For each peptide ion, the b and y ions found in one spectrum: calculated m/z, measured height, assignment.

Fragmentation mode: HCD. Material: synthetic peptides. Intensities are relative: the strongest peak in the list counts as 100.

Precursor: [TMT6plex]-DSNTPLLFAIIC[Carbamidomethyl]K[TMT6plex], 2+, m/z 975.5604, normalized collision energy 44
- 345.197 72 <b1>
- 376.276 67 <y1>
- 432.229 37 <b2>
- 536.306 85 <y2>
- 546.272 100 <b3>
- 647.320 91 <b4>
- 649.390 57 <y3>
- 744.373 11 <b5>
- 762.474 23 <y4>
- 833.512 24 <y5>
- 857.457 66 <b6>
- 970.541 41 <b7>
- 980.580 17 <y6>
- 1093.664 8 <y7>
- 1117.609 18 <b8>
- 1188.646 16 <b9>
- 1206.748 3 <y8>
- 1301.730 4 <b10>
- 1303.801 6 <y9>

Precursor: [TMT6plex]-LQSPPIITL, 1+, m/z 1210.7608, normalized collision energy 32
- 233.150 1 <y2>
- 343.254 29 <b1>
- 471.313 67 <b2>
- 556.370 6 <y5>
- 558.345 100 <b3>
- 653.423 94 <y6>
- 655.398 8 <b4>
- 740.455 3 <y7>
- 752.450 2 <b5>
- 865.534 44 <b6>
- 978.619 33 <b7>
- 1079.666 10 <b8>

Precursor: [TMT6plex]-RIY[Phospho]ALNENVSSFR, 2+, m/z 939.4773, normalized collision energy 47
- 175.119 100 <y1>
- 322.187 20 <y2>
- 386.271 54 <b1>
- 409.219 16 <y3>
- 496.251 17 <y4>
- 499.355 7 <b2>
- 520.778 32 <b6++>
- 585.299 12 <b7++>
- 595.320 9 <y5>
- 642.321 8 <b8++>
- 709.363 14 <y6>
- 742.385 4 <b3>
- 813.422 11 <b4>
- 838.405 6 <y7>
- 926.506 6 <b5>
- 952.448 4 <y8>
- 1040.549 5 <b6>
- 1065.532 5 <y9>
- 1136.569 4 <y10>
- 1283.635 3 <b8>

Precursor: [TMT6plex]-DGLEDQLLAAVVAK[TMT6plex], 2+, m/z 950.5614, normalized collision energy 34
- 345.197 44 <b1>
- 376.276 68 <y1>
- 402.219 14 <b2>
- 447.313 78 <y2>
- 515.303 29 <b3>
- 546.381 66 <y3>
- 644.345 29 <b4>
- 645.450 39 <y4>
- 716.487 47 <y5>
- 759.372 100 <b5>
- 787.524 54 <y6>
- 887.431 44 <b6>
- 900.608 35 <y7>
- 1000.515 49 <b7>
- 1013.692 16 <y8>
- 1113.599 41 <b8>
- 1141.751 29 <y9>
- 1184.636 29 <b9>
- 1255.673 29 <b10>
- 1354.742 20 <b11>
- 1385.820 5 <y11>
- 1453.810 10 <b12>
- 1524.847 4 <b13>
- 1555.926 6 <y13>

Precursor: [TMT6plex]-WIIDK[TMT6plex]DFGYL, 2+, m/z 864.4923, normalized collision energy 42
- 416.250 100 <b1>
- 529.334 54 <b2>
- 557.855 2 <b5++>
- 615.368 27 <b6++>
- 642.418 17 <b3>
- 688.903 3 <b7++>
- 717.413 4 <b8++>
- 757.445 37 <b4>
- 971.540 14 <y6>
- 1086.567 7 <y7>
- 1199.651 5 <y8>
- 1312.735 3 <y9>

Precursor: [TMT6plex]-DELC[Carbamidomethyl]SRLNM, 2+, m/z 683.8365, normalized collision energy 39
- 150.058 10 <y1>
- 264.101 13 <y2>
- 345.197 78 <b1>
- 474.240 100 <b2>
- 495.747 48 <b6++>
- 533.286 6 <y4>
- 552.289 3 <b7++>
- 587.324 73 <b3>
- 609.311 8 <b8++>
- 620.318 12 <y5>
- 747.354 47 <b4>
- 780.349 10 <y6>
- 834.386 21 <b5>
- 893.433 20 <y7>
- 1022.476 36 <y8>

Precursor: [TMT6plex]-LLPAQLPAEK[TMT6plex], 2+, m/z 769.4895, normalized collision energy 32
- 343.254 68 <b1>
- 376.276 19 <y1>
- 456.338 100 <b2>
- 505.318 7 <y2>
- 541.824 3 <y8++>
- 553.391 2 <b3>
- 576.355 2 <y3>
- 598.366 5 <y9++>
- 624.428 8 <b4>
- 673.408 93 <y4>
- 752.487 25 <b5>
- 786.492 20 <y5>
- 865.571 26 <b6>
- 914.551 7 <y6>
- 985.588 6 <y7>
- 1033.661 2 <b8>
- 1082.641 94 <y8>
- 1162.703 5 <b9>
- 1195.725 17 <y9>

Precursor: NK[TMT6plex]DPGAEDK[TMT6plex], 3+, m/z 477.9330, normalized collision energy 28
- 236.658 7 <b2++>
- 294.171 13 <b3++>
- 310.676 2 <y3++>
- 342.698 6 <b4++>
- 371.208 14 <b5++>
- 376.276 22 <y1>
- 406.727 50 <b6++>
- 423.232 100 <y6++>
- 471.248 23 <b7++>
- 472.308 25 <b2>
- 480.745 7 <y7++>
- 491.303 46 <y2>
- 587.335 79 <b3>
- 620.345 51 <y3>
- 691.382 17 <y4>
- 741.409 6 <b5>
- 748.404 18 <y5>
- 812.446 4 <b6>
- 845.457 14 <y6>